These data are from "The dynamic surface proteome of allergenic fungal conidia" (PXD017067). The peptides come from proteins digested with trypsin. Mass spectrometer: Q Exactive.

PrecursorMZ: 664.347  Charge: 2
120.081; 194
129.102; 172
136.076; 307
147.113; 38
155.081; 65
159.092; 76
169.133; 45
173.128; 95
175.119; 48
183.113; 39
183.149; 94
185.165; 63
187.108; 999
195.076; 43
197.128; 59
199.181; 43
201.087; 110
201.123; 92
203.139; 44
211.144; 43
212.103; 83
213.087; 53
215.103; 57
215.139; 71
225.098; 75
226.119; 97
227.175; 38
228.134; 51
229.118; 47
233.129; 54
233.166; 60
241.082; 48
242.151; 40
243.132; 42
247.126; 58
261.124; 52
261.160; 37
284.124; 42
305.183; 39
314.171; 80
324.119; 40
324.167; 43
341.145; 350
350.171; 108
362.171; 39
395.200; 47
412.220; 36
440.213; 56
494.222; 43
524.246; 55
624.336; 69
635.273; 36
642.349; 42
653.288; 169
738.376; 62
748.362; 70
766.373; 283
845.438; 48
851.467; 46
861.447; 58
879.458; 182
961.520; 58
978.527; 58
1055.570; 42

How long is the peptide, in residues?
12 residues in total.

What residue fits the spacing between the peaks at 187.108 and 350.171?
Taking the difference yields 163.063, in agreement with tyrosine (Y), residue mass 163.063.

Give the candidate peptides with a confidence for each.
1. HSVAEELLVYPA	0.99

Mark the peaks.
136.076 is imm. Y, 187.108 is y_2, 199.181 is int. LL-28, 201.087 is int. AE, 215.139 is int. EL-28, 225.098 is b_2, 227.175 is int. LL, 233.129 is int. YP-28, 243.132 is int. EL, 261.124 is int. YP, 324.167 is b_3, 350.171 is y_3, 395.200 is b_4, 524.246 is b_5, 635.273 is b_6-18, 653.288 is b_6, 738.376 is a_7, 748.362 is b_7-18, 766.373 is b_7, 851.467 is a_8, 861.447 is b_8-18, 879.458 is b_8, 978.527 is b_9

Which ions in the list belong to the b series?
b2, b3, b4, b5, b6, b7, b8 and b9.

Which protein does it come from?
Hemerythrin-like domain-containing protein (AA0117_g5087, A0A4Q4NJS2, Alternaria alternata), residues 82 to 93 (other genes whose proteins hold it: 1).